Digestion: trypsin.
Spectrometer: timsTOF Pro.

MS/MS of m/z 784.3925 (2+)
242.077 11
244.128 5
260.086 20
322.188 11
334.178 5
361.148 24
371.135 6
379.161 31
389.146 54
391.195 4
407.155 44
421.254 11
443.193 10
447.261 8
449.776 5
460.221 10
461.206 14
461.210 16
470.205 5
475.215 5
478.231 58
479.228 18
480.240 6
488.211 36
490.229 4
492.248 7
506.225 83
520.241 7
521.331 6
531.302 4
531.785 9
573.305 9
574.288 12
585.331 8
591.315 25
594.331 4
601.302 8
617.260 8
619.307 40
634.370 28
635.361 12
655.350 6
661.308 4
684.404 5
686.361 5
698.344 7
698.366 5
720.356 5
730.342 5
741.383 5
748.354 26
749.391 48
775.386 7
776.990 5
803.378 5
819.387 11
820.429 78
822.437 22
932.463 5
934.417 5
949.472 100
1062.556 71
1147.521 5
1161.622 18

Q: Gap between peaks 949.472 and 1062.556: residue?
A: Gap: 113.084 | Match: leucine or isoleucine (L/I) | Residue mass: 113.084

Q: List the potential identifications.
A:
  N[Deamidated]GSFVLEADNVVFR (99%)

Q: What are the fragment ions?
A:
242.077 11 b3-H2O
244.128 5 ?
260.086 20 b3
322.188 11 y2
334.178 5 internal SFV
361.148 24 ?
371.135 6 ?
379.161 31 a4
389.146 54 b4-H2O
391.195 4 internal GSFV
407.155 44 b4
421.254 11 y3
443.193 10 ?
447.261 8 internal SFVL
449.776 5 ?
460.221 10 ?
461.206 14 ?
461.210 16 ?
470.205 5 ?
475.215 5 ?
478.231 58 a5
479.228 18 ?
480.240 6 ?
488.211 36 b5-H2O
490.229 4 ?
492.248 7 ?
506.225 83 b5
520.241 7 ?
521.331 6 ?
531.302 4 ?
531.785 9 y9²⁺
573.305 9 ?
574.288 12 ?
585.331 8 ?
591.315 25 a6
594.331 4 ?
601.302 8 b6-H2O
617.260 8 ?
619.307 40 b6
634.370 28 y5
635.361 12 ?
655.350 6 ?
661.308 4 ?
684.404 5 ?
686.361 5 ?
698.344 7 ?
698.366 5 y12²⁺
720.356 5 a7
730.342 5 b7-H2O
741.383 5 ?
748.354 26 b7
749.391 48 y6
775.386 7 prec-H2O²⁺
776.990 5 ?
803.378 5 ?
819.387 11 b8
820.429 78 y7
822.437 22 ?
932.463 5 ?
934.417 5 b9
949.472 100 y8
1062.556 71 y9
1147.521 5 b11
1161.622 18 y10

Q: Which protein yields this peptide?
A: DUF4251 domain-containing protein (CE91St7_36030, A0A076INL3), residues 63 to 76; number of other genes with the same peptide: 3.

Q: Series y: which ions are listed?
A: y2, y3, y5, y6, y7, y8, y9, y10 and y12.

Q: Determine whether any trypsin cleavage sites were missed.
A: Zero.

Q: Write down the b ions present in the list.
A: b3, b4, b5, b6, b7, b8, b9 and b11.